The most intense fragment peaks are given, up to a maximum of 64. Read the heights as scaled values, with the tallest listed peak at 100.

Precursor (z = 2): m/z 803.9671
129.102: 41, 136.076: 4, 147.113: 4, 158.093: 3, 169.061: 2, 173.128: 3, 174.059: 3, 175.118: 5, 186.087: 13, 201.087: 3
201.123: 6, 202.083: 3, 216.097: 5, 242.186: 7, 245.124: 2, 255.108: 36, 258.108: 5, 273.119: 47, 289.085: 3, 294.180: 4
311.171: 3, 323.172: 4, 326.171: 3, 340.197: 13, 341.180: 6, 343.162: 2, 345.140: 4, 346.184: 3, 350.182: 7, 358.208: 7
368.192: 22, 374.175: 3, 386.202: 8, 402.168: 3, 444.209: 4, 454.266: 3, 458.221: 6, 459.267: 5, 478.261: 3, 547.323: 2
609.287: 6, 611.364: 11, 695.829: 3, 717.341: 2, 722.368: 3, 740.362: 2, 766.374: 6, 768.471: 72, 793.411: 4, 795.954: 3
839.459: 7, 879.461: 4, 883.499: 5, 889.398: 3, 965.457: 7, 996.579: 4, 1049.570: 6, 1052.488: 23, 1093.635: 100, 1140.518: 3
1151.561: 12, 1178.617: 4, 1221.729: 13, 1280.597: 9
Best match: ANSIKPLDPIVLGNR [almost certain]
Modifications: none
Formula: C71H123N21O21
Precursor error: -0.4 ppm
Intensity explained: 62%
Bond coverage: 10 of 14
Order taken from the database: A1-N2, P9-V11, G13-N14
Peaks accounted for: 158.093 a2, 169.061 b2-NH3, 175.118 y1, 186.087 b2, 202.083 int. NS, 242.186 int. IK, 245.124 a3, 255.108 b3-H2O, 273.119 b3, 326.171 int. PLD, 346.184 y3, 358.208 a4, 368.192 b4-H2O, 386.202 b4, 454.266 int. KPLD, 459.267 y4, 547.323 y10 2+, 611.364 y11 2+, 768.471 y7, 839.459 b8, 883.499 y8, 996.579 y9, 1093.635 y10, 1221.729 y11
Probably mixed in: ISQEVSGDALGEEFK, charge 2, m/z 804.89; its peaks: 147.113 y1, 201.123 b2, 294.180 y2, 458.221 b4, 609.287 y5, 722.368 y6, 793.411 y7, 965.457 y9, 1052.488 y10, 1151.561 y11, 1280.597 y12

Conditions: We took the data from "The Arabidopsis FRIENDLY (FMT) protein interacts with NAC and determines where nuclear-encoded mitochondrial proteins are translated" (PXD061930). The sample was sourced from Arabidopsis thaliana. Sample details: material: seedlings; time: 8 days growth, 6 h biotin labelling; medium: liquid medium; extract: streptavidin-purified biotinylated proteins, on-bead trypsin digest. Proteins were digested with trypsin. Analysis was carried out on Q Exactive Plus.